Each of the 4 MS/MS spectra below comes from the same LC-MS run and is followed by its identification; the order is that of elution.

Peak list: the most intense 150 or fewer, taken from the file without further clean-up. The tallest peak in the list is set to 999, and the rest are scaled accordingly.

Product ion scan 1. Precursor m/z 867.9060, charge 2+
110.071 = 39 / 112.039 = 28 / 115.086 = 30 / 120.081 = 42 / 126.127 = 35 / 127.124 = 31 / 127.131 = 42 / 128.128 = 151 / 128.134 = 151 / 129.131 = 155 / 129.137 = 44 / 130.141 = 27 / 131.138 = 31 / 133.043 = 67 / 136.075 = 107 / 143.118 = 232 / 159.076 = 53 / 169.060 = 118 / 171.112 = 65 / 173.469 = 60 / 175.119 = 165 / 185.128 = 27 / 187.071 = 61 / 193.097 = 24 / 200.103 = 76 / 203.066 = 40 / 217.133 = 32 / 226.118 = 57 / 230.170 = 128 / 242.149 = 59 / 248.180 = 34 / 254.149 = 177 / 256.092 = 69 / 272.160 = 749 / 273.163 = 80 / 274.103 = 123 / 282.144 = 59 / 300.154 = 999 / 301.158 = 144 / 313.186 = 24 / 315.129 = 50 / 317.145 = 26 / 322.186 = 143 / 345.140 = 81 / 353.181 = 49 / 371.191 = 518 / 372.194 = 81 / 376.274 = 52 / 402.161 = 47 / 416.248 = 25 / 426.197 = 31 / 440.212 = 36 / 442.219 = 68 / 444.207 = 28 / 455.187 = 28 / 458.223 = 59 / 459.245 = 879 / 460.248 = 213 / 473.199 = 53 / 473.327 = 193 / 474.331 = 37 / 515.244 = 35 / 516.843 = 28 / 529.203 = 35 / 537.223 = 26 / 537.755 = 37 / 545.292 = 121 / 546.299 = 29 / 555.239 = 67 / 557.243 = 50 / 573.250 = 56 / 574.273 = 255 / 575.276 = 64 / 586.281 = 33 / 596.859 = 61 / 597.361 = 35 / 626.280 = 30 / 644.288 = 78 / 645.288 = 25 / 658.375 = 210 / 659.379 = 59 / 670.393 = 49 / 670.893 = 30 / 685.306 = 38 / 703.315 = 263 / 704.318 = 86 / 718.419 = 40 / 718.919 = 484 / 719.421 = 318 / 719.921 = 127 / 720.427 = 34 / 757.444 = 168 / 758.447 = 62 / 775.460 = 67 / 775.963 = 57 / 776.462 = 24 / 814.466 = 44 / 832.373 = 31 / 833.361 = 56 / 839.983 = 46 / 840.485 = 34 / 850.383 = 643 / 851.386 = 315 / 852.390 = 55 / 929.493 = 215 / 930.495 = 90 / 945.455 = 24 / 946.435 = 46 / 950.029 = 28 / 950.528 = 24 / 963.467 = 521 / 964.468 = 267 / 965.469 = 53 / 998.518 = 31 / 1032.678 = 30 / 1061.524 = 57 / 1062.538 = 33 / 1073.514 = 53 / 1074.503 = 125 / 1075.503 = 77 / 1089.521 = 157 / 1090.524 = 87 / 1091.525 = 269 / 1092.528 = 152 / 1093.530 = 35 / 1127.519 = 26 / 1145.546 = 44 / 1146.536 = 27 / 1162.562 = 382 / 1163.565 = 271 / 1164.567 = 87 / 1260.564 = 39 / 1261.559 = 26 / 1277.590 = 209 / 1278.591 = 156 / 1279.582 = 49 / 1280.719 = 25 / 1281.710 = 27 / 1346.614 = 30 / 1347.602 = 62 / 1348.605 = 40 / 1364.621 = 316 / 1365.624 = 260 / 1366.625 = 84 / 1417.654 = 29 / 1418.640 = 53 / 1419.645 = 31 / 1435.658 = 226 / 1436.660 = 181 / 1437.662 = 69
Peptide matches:
1) [Acetyl]-SGIASDAQLFEDHFR (99%)
Modifications: acetylation on the N-terminus; Calculated mass: 1733.8009 Da; Precursor error: -2.0 ppm; Matched intensity: 74%
Fragment matches:
- 110.071: imm H
- 120.081: imm F
- 126.127: reporter
- 127.124: reporter
- 127.131: reporter
- 128.128: reporter
- 128.134: reporter
- 129.131: reporter
- 129.137: reporter
- 130.141: reporter
- 131.138: reporter
- 143.118: internal GI-CO
- 159.076: a(2)+
- 169.060: b(2)-H2O+
- 171.112: internal GI
- 175.119: y(1)+
- 185.128: internal IA
- 187.071: b(2)+
- 200.103: internal AQ
- 203.066: internal SD
- 242.149: internal QL
- 256.092: internal ASD-H2O
- 272.160: a(3)+
- 273.163: a(3)+ M+1
- 274.103: internal ASD
- 282.144: b(3)-H2O+
- 300.154: b(3)+
- 301.158: b(3)+ M+1
- 313.186: internal AQL
- 315.129: internal DAQ
- 322.186: y(2)+
- 345.140: internal ASDA
- 353.181: b(4)-H2O+
- 371.191: b(4)+
- 372.194: b(4)+ M+1
- 402.161: internal SDAQ
- 440.212: b(5)-H2O+
- 442.219: y(3)-NH3+
- 458.223: b(5)+
- 459.245: y(3)+
- 460.248: y(3)+ M+1
- 529.203: internal FEDH
- 537.755: y(8)-NH3++
- 555.239: b(6)-H2O+
- 557.243: y(4)-NH3+
- 573.250: b(6)+
- 574.273: y(4)+
- 575.276: y(4)+ M+1
- 626.280: b(7)-H2O+
- 644.288: b(7)+
- 645.288: b(7)+ M+1
- 685.306: y(5)-H2O+
- 703.315: y(5)+
- 704.318: y(5)+ M+1
- 832.373: y(6)-H2O+
- 833.361: y(6)-NH3+
- 850.383: y(6)+
- 851.386: y(6)+ M+1
- 852.390: y(6)+ M+2
- 945.455: y(7)-H2O+
- 946.435: y(7)-NH3+
- 963.467: y(7)+
- 964.468: y(7)+ M+1
- 965.469: y(7)+ M+2
- 1073.514: y(8)-H2O+
- 1074.503: y(8)-NH3+
- 1075.503: y(8)-NH3+ M+1
- 1091.525: y(8)+
- 1092.528: y(8)+ M+1
- 1093.530: y(8)+ M+2
- 1145.546: y(9)-NH3+
- 1162.562: y(9)+
- 1163.565: y(9)+ M+1
- 1164.567: y(9)+ M+2
- 1260.564: y(10)-NH3+
- 1261.559: y(10)-NH3+ M+1
- 1277.590: y(10)+
- 1278.591: y(10)+ M+1
- 1346.614: y(11)-H2O+
- 1347.602: y(11)-NH3+
- 1348.605: y(11)-NH3+ M+1
- 1364.621: y(11)+
- 1365.624: y(11)+ M+1
- 1366.625: y(11)+ M+2
- 1417.654: y(12)-H2O+
- 1418.640: y(12)-NH3+
- 1419.645: y(12)-NH3+ M+1
- 1435.658: y(12)+
- 1436.660: y(12)+ M+1
- 1437.662: y(12)+ M+2

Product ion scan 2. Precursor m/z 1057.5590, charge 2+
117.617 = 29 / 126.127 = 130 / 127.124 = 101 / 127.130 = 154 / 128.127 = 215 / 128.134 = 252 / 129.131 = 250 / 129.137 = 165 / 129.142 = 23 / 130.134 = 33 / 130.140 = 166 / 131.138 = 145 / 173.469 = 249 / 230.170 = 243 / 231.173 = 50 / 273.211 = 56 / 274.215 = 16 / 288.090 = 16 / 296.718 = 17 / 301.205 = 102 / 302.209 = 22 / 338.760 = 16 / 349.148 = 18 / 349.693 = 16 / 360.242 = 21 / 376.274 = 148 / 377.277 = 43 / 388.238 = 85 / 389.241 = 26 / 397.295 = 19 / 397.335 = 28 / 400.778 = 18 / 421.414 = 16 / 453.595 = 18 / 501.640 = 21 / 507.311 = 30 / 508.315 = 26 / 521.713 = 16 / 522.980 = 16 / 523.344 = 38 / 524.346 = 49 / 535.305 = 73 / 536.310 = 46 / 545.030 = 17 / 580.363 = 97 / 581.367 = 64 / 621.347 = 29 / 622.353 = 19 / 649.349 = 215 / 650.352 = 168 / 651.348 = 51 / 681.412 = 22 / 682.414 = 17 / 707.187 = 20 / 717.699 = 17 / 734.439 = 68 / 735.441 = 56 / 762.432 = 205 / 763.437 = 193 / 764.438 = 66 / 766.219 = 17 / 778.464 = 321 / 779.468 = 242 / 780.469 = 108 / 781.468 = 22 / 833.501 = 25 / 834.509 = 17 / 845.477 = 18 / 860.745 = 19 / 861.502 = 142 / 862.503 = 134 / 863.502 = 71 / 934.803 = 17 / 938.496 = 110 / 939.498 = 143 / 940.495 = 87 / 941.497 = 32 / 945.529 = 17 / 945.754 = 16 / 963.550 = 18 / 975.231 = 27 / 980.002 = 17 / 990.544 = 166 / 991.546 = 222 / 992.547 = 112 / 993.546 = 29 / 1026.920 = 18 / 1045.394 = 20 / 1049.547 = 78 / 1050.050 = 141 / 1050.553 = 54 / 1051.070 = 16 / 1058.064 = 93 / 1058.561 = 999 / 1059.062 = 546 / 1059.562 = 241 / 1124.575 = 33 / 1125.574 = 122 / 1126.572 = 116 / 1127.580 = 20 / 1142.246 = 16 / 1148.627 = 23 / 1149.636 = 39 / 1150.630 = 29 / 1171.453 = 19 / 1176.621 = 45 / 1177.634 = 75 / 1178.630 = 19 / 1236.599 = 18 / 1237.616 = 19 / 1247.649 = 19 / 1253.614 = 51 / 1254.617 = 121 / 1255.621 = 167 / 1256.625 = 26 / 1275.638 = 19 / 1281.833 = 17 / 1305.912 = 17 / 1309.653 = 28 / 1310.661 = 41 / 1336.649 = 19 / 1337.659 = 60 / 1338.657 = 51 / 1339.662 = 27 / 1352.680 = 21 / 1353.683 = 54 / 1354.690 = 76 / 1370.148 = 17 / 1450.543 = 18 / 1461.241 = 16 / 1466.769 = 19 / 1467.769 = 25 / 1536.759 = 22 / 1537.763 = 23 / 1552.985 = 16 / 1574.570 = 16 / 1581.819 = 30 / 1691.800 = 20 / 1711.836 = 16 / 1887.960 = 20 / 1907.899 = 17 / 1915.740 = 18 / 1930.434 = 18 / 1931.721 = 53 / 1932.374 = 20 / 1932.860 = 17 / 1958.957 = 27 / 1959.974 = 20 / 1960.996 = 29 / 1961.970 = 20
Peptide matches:
1) [TMT6plex]-ASFNLVEWC[Carbamidomethyl]PTGFK[TMT6plex] (99%)
Modifications: a TMT 6/10/11-plex tag on the N-terminus, carbamidomethylation on C9 and a TMT 6/10/11-plex tag on K14; Calculated mass: 2113.1072 Da; Precursor error: -1.8 ppm; Matched intensity: 50%
Fragment matches:
- 126.127: reporter
- 127.124: reporter
- 127.130: reporter
- 128.127: reporter
- 128.134: reporter
- 129.131: reporter
- 129.137: reporter
- 129.142: reporter
- 130.134: reporter
- 130.140: reporter
- 131.138: reporter
- 230.170: tag ion
- 231.173: tag ion M+1
- 273.211: a(1)+
- 274.215: a(1)+ M+1
- 301.205: b(1)+
- 302.209: b(1)+ M+1
- 349.148: internal SFN
- 360.242: a(2)+
- 376.274: y(1)+
- 377.277: y(1)+ M+1
- 388.238: b(2)+
- 389.241: b(2)+ M+1
- 507.311: a(3)+
- 523.344: y(2)+
- 535.305: b(3)+
- 536.310: b(3)+ M+1
- 580.363: y(3)+
- 581.367: y(3)+ M+1
- 649.349: b(4)+
- 650.352: b(4)+ M+1
- 681.412: y(4)+
- 682.414: y(4)+ M+1
- 734.439: a(5)+
- 735.441: a(5)+ M+1
- 762.432: b(5)+
- 763.437: b(5)+ M+1
- 764.438: b(5)+ M+2
- 778.464: y(5)+
- 779.468: y(5)+ M+1
- 780.469: y(5)+ M+2
- 781.468: y(5)+ M+3
- 833.501: a(6)+
- 834.509: a(6)+ M+1
- 861.502: b(6)+
- 862.503: b(6)+ M+1
- 863.502: b(6)+ M+2
- 938.496: y(6)+
- 990.544: b(7)+
- 1124.575: y(7)+
- 1148.627: a(8)+
- 1176.621: b(8)+
- 1236.599: y(8)-NH3+
- 1253.614: y(8)+
- 1336.649: b(9)+
- 1352.680: y(9)+

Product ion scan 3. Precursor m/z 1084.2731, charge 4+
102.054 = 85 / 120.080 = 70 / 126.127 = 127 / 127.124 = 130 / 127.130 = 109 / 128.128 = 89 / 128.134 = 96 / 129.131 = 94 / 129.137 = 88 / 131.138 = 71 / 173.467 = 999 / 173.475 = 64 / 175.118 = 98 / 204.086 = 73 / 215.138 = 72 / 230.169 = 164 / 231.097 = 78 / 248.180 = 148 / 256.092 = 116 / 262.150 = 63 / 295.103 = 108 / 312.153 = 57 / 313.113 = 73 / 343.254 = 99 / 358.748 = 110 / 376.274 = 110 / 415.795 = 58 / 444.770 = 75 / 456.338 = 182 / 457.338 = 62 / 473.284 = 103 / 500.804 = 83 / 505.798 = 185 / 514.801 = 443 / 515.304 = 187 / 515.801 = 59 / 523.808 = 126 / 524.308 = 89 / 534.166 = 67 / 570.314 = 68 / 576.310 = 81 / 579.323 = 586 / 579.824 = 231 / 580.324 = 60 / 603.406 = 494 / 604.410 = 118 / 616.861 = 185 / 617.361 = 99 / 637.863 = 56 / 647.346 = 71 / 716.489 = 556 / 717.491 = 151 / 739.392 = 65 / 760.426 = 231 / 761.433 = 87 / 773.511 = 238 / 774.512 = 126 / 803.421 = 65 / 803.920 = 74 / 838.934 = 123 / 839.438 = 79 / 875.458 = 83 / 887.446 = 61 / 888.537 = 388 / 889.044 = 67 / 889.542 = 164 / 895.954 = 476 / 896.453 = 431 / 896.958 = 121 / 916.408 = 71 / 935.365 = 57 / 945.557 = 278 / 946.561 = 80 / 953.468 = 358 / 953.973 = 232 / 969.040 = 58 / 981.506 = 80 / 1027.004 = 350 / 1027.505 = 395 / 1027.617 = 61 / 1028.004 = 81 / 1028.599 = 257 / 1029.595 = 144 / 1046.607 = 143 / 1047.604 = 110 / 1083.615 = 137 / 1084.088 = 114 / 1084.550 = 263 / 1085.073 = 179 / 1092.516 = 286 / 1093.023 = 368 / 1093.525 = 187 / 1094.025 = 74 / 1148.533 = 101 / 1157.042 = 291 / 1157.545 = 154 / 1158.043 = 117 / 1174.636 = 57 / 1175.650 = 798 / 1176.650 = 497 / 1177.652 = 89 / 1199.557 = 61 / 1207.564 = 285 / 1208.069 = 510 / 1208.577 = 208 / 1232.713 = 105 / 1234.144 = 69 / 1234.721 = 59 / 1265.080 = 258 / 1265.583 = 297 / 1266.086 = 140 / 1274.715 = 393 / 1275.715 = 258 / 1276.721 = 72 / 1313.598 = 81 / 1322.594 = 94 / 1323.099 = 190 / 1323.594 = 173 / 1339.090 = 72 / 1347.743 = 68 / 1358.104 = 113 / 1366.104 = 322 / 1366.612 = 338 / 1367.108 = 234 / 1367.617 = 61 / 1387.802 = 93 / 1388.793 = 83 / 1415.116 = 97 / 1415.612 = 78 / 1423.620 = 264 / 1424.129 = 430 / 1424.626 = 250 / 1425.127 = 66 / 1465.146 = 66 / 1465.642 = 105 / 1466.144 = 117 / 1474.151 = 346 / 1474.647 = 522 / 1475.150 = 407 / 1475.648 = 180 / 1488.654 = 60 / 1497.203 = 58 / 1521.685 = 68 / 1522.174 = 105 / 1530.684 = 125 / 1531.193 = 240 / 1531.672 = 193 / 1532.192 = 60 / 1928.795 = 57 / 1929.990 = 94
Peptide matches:
1) [TMT6plex]-IIFLGDGTEVLTDSDDTEMFDNAEEDK[TMT6plex]DLASQVSR (99%)
Modifications: a TMT 6/10/11-plex tag on the N-terminus and a TMT 6/10/11-plex tag on K27; Calculated mass: 4333.0837 Da; Precursor error: -4.7 ppm; Matched intensity: 74%
Fragment matches:
- 102.054: imm E
- 120.080: imm F
- 126.127: reporter
- 127.124: reporter
- 127.130: reporter
- 128.128: reporter
- 128.134: reporter
- 129.131: reporter
- 129.137: reporter
- 131.138: reporter
- 175.118: y(1)+
- 215.138: internal LT
- 230.169: tag ion
- 231.097: internal TE
- 262.150: y(2)+
- 343.254: b(1)+
- 456.338: b(2)+
- 457.338: b(2)+ M+1
- 576.310: y(5)+
- 603.406: b(3)+
- 604.410: b(3)+ M+1
- 616.861: y(9)++
- 617.361: y(9)++ M+1
- 647.346: y(6)+
- 716.489: b(4)+
- 717.491: b(4)+ M+1
- 760.426: y(7)+
- 761.433: y(7)+ M+1
- 773.511: b(5)+
- 774.512: b(5)+ M+1
- 803.421: y(12)++
- 803.920: y(12)++ M+1
- 838.934: y(13)++
- 839.438: y(13)++ M+1
- 875.458: y(8)+
- 887.446: y(14)-NH3++
- 888.537: b(6)+
- 889.542: b(6)+ M+1
- 895.954: y(14)++
- 896.453: y(14)++ M+1
- 896.958: y(14)++ M+2
- 945.557: b(7)+
- 946.561: b(7)+ M+1
- 953.468: y(15)++
- 953.973: y(15)++ M+1
- 1027.004: y(16)++
- 1027.505: y(16)++ M+1
- 1028.004: y(16)++ M+2
- 1028.599: b(8)-H2O+
- 1029.595: b(8)-H2O+ M+1
- 1046.607: b(8)+
- 1047.604: b(8)+ M+1
- 1092.516: y(17)++
- 1093.023: y(17)++ M+1
- 1093.525: y(17)++ M+2
- 1094.025: y(17)++ M+3
- 1148.533: y(18)-NH3++
- 1157.042: y(18)++
- 1157.545: y(18)++ M+1
- 1158.043: y(18)++ M+2
- 1175.650: b(9)+
- 1176.650: b(9)+ M+1
- 1177.652: b(9)+ M+2
- 1207.564: y(19)++
- 1208.069: y(19)++ M+1
- 1208.577: y(19)++ M+2
- 1232.713: y(9)+
- 1265.080: y(20)++
- 1265.583: y(20)++ M+1
- 1266.086: y(20)++ M+2
- 1274.715: b(10)+
- 1275.715: b(10)+ M+1
- 1276.721: b(10)+ M+2
- 1313.598: y(21)-H2O++
- 1322.594: y(21)++
- 1323.099: y(21)++ M+1
- 1323.594: y(21)++ M+2
- 1347.743: y(10)+
- 1366.104: y(22)++
- 1366.612: y(22)++ M+1
- 1367.108: y(22)++ M+2
- 1367.617: y(22)++ M+3
- 1387.802: b(11)+
- 1388.793: b(11)+ M+1
- 1423.620: y(23)++
- 1424.129: y(23)++ M+1
- 1424.626: y(23)++ M+2
- 1425.127: y(23)++ M+3
- 1465.146: y(24)-H2O++
- 1465.642: y(24)-H2O++ M+1
- 1466.144: y(24)-H2O++ M+2
- 1474.151: y(24)++
- 1474.647: y(24)++ M+1
- 1475.150: y(24)++ M+2
- 1475.648: y(24)++ M+3
- 1521.685: y(25)-H2O++
- 1522.174: y(25)-H2O++ M+1
- 1530.684: y(25)++
- 1531.193: y(25)++ M+1

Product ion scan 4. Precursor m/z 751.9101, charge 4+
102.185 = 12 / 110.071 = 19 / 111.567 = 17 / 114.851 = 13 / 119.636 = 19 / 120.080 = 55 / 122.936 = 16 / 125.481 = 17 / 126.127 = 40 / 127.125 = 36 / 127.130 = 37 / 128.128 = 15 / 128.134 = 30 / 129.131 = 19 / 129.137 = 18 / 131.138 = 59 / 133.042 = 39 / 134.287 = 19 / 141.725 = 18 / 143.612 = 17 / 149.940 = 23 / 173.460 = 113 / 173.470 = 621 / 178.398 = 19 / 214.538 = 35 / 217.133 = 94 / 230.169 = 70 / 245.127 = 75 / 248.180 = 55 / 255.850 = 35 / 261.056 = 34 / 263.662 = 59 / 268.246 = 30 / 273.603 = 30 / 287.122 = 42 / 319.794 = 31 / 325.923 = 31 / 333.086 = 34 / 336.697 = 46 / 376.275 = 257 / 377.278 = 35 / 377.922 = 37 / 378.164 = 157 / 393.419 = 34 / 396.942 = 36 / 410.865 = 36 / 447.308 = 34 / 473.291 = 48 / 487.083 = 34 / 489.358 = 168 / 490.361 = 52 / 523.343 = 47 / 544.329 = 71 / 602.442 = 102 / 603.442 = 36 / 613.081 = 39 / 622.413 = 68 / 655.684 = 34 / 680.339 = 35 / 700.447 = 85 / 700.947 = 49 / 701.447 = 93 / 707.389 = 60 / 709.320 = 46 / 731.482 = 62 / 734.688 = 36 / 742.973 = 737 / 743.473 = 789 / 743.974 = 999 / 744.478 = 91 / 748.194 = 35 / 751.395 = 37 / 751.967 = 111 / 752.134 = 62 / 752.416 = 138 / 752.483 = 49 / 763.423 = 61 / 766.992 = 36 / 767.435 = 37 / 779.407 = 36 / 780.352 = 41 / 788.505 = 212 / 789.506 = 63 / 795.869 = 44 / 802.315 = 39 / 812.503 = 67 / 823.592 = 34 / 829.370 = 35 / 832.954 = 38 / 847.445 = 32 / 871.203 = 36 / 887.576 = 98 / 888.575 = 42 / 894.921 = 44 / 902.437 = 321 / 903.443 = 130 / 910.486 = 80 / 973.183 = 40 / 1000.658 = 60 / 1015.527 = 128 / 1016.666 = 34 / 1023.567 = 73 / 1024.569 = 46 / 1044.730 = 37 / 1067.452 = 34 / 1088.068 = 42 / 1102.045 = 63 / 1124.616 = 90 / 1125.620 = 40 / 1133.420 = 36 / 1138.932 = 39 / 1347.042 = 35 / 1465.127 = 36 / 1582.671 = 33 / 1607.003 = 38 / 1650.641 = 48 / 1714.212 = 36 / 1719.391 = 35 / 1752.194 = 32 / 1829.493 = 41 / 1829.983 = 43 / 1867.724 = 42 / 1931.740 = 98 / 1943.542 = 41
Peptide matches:
1) [TMT6plex]-AATAQDDIC[Carbamidomethyl]GDGTTSVVLLVGELLK[TMT6plex] (90%)
Modifications: a TMT 6/10/11-plex tag on the N-terminus, carbamidomethylation on C9 and a TMT 6/10/11-plex tag on K25; Calculated mass: 3003.6204 Da; Precursor error: -3.0 ppm; Matched intensity: 23%
Fragment matches:
- 126.127: reporter
- 127.125: reporter
- 127.130: reporter
- 128.128: reporter
- 128.134: reporter
- 129.131: reporter
- 129.137: reporter
- 131.138: reporter
- 133.042: imm C(cam)
- 230.169: tag ion
- 376.275: y(1)+
- 377.278: y(1)+ M+1
- 473.291: b(3)+
- 489.358: y(2)+
- 490.361: y(2)+ M+1
- 544.329: b(4)+
- 602.442: y(3)+
- 603.442: y(3)+ M+1
- 731.482: y(4)+
- 788.505: y(5)+
- 789.506: y(5)+ M+1
- 887.576: y(6)+
- 888.575: y(6)+ M+1
- 902.437: b(7)+
- 903.443: b(7)+ M+1
- 1000.658: y(7)+
- 1015.527: b(8)+

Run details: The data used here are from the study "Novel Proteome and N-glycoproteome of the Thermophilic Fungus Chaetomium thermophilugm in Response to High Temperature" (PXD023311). Organism of origin: Thermochaetoides thermophila. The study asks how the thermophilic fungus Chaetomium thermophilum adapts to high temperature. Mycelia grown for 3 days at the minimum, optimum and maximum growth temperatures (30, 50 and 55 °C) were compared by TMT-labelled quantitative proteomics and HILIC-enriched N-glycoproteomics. The sample: strain: CGMCC 3.17990; material: mycelium; medium: CCM medium; time: 3 days growth; temperature: 30, 50 and 55 °C mixed in one TMT set; fraction: 3. The digest was prepared with trypsin. Peptides were fragmented with HCD and the spectra were recorded on Q Exactive Plus.